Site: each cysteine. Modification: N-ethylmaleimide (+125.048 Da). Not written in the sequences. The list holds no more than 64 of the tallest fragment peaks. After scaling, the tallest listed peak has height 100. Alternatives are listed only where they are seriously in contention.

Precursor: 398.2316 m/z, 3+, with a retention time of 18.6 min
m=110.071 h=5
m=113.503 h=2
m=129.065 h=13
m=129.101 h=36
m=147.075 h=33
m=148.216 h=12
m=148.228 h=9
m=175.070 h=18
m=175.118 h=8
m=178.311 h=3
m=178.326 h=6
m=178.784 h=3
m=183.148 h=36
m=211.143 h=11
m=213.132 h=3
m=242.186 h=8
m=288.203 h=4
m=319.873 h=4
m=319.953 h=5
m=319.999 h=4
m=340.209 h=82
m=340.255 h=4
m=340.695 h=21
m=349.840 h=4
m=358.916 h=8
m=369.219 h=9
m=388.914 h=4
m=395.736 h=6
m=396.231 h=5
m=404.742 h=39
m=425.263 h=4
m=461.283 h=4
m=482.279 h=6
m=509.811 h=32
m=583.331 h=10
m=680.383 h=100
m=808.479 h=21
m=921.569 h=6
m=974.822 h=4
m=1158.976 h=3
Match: SSPIKPTGHIR
Chance of being right: 99%
Modifications: none; Elemental formula: C52H89N17O15; Calculated monoisotopic mass: 1191.6724 Da; Precursor mass error: +0.5 ppm; Bonds covered: 10 of 10; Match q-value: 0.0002; Measured neutral mass: 1191.673 Da; Order not shown by the fragments: none
Fragment assignments: y1 (175.12), y2 (288.20), y3 (425.26), y3²⁺ (213.13), y4 (482.28), y5 (583.33), y6 (680.38), y6²⁺ (340.70), y7 (808.48), y7²⁺ (404.74), y8 (921.57), y8²⁺ (461.28), y9²⁺ (509.81), y9³⁺ (340.21), y10³⁺ (369.22), b2 (175.07), y7-H2O²⁺ (395.74), y7-NH3²⁺ (396.23), a2 (147.08), int PI-CO (183.15), int PI (211.14), int IK (242.19), imm. H (110.07)

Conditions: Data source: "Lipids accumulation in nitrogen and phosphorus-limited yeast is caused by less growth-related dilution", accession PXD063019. Species listed for the study: Yarrowia lipolytica and Rhodotorula toruloides. Sample details: strain: IFO0880; material: cells; method: label-free data-dependent acquisition, Orbitrap Fusion Lumos. Proteolytic enzyme: trypsin. Method used for fragmentation: HCD.